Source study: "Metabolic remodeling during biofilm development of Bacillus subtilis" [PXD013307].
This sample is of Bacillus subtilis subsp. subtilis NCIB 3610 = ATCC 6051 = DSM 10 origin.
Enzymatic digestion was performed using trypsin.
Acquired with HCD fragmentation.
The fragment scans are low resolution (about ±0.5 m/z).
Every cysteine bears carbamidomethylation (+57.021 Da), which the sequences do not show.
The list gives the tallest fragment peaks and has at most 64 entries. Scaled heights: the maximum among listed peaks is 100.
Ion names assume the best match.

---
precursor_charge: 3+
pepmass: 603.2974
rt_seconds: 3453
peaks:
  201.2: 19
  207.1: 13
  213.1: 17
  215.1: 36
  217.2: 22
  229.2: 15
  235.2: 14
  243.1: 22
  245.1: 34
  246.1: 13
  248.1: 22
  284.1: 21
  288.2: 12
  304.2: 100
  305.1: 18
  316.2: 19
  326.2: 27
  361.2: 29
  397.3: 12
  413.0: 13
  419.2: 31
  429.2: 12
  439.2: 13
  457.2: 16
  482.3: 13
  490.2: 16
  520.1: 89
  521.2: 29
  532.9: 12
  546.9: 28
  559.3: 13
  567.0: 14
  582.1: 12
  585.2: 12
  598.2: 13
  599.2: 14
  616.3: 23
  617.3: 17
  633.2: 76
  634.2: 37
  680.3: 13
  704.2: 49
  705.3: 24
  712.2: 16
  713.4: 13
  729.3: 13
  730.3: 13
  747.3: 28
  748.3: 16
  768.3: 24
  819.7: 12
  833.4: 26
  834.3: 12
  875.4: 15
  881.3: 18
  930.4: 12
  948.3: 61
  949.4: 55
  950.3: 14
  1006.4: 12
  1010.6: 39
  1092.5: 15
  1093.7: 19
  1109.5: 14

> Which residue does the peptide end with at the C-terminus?
Arginine (R).

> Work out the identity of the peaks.
- 215.1: b2
- 284.1: b3-18
- 304.2: y2
- 419.2: y3
- 520.1: y4
- 521.2: y4 isotope
- 599.2: b6-17
- 616.3: b6
- 633.2: y5
- 634.2: y5 isotope
- 704.2: y6
- 705.3: y6 isotope
- 729.3: b7-18
- 730.3: b7-17
- 747.3: b7
- 748.3: b7 isotope
- 833.4: y7
- 834.3: y7 isotope
- 948.3: y8

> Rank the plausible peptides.
LTSLSNMIDEALTDER
Chance of being right: 99%

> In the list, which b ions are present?
b2, b6 and b7.

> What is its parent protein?
SPbeta prophage-derived glycosyltransferase SunS (sunS, O31986), residues 343 to 358.